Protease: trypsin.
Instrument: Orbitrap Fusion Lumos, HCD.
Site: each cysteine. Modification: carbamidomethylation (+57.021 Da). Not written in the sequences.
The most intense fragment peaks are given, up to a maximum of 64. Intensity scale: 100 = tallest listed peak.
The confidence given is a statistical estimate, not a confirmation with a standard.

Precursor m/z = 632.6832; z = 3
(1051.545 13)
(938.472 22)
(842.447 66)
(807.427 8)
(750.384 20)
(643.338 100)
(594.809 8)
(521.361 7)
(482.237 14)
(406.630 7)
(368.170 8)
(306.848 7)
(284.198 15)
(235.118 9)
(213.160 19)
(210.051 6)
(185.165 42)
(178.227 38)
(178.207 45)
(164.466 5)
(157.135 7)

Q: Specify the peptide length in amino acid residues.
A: Number of residues: 16.

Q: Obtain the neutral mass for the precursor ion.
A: It is 1895.028 Da, since (m/z − 1.00728) × 3 gives that value.

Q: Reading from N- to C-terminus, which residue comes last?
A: Arginine [R].

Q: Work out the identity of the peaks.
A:
- y_4, 482.24
- y_7, 938.47
- y_9++, 594.81
- y_10++, 643.34
- y_12++, 750.38
- y_14++, 842.45
- b_2, 213.16
- b_3, 284.20
- a_2, 185.17
- int. PH, 235.12

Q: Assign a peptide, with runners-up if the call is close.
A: LVAIVDPHIK(+114.04)VDSGYR (confidence 0.99)

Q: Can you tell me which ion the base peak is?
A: Assignment for m/z 643.338: y_10++, i.e. the last 10 residues (PHIKVDSGYR), charge 2+.